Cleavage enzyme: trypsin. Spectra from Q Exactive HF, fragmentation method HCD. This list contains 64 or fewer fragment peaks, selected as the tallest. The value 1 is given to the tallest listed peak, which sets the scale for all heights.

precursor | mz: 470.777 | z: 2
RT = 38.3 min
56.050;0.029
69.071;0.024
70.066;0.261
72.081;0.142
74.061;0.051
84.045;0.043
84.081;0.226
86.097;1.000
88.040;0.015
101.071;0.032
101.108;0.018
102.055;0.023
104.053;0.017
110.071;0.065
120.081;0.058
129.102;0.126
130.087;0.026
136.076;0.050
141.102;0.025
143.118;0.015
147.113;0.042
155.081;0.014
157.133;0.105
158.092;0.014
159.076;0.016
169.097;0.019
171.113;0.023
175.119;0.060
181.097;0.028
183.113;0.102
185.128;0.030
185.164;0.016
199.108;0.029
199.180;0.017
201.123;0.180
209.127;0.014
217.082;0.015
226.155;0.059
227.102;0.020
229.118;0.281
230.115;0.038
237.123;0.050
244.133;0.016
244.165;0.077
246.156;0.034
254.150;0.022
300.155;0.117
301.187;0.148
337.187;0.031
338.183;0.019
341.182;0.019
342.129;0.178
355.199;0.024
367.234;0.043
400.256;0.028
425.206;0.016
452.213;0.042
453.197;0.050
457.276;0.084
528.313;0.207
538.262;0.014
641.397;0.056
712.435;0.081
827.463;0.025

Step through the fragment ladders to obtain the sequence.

The neutral mass of the precursor (m/z 470.777, 2+) is 939.539 Da.

The y ions, taken from the C-terminus, build up from water plus a proton (19.018):
y1 147.113: +128.095 = K
y2 244.165: +97.052 = P
y3 301.187: +57.022 = G
y4 400.256: +99.069 = V
y5 457.276: +57.020 = G
y6 528.313: +71.037 = A
y7 641.397: +113.084 = L/I
y8 712.435: +71.038 = A
y9 827.463: +115.028 = D
MH+ - last y ion: 113.08 = L/I

Start at 1.007 (a proton) and follow the b series from the N-terminus:
b2 229.118: +228.111 = a gap, perhaps D + L/I, or E + V, or M + P
b3 300.155: +71.037 = A

The matching peptide is LDAIAGVGPK; 939.539 Da is its calculated mass. The mass differences alone cannot distinguish L from I.

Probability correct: 99%
Fragment assignments: y1 147.113 | y2 244.165 | y3 301.187 | y4 400.256 | y5 457.276 | y6 528.313 | y7 641.397 | y8 712.435 | y9 827.463 | b2 229.118 | b3 300.155 | y1-H2O 129.102 | y1-NH3 130.087 | y2-H2O 226.155 | a2 201.123 | int GP 155.081 | int AI-CO 157.133 | int AI 185.128 | int VGP 254.150 | immonium P 70.066 | immonium V 72.081 | immonium K-NH3 84.081 | immonium L/I 86.097 | immonium D 88.040 | immonium K 101.108